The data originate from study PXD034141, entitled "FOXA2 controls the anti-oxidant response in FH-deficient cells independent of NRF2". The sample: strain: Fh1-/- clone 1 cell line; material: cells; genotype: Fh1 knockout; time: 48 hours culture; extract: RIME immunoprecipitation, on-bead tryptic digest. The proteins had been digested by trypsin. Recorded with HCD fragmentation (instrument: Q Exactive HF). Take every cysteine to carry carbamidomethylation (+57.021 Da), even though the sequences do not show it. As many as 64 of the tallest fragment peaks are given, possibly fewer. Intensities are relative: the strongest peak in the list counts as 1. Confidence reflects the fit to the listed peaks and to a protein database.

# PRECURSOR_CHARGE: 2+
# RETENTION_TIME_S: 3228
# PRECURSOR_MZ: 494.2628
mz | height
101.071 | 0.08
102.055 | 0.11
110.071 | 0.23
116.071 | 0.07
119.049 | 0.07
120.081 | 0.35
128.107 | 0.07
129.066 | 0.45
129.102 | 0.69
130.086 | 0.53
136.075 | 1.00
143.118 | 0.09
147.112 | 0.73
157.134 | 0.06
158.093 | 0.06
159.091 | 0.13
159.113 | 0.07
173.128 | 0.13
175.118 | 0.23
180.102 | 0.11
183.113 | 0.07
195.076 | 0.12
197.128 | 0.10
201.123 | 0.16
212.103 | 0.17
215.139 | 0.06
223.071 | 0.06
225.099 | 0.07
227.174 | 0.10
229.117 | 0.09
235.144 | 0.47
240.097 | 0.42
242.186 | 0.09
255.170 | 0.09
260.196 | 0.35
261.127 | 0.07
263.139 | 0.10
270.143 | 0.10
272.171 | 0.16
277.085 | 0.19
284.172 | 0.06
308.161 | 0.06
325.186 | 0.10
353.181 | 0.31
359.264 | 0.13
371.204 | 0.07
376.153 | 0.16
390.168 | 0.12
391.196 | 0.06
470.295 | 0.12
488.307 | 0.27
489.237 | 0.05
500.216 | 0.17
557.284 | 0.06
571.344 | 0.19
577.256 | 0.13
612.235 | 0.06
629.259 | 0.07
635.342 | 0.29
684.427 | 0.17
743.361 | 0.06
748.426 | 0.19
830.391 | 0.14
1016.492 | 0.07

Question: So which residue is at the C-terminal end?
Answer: K = lysine.

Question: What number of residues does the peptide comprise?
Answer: A total of 8 residues.

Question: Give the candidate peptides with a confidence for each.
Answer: [Gln->pyro-Glu]-QQLM[Oxidation]EVLK
Est. probability: 99%
Also possible: n/a

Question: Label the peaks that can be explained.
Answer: Imm-Q 101.071, Imm-E 102.055, y1-H2O 129.102, y1-NH3 130.086, y1 147.112, a2 212.103, b2-NH3 223.071, b2 240.097, y2-H2O 242.186, y2 260.196, a3 325.186, b3 353.181, y3 359.264, internal M[Oxidation]EV 376.153, internal LM[Oxidation]E 390.168, y4-H2O 470.295, y4 488.307, internal LM[Oxidation]EV 489.237, b4 500.216, y5-CH4SO 571.344, b5-NH3 612.235, b5 629.259, y5 635.342, y6-CH4SO 684.427, y6 748.426

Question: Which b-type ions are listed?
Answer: b2, b3, b4 and b5.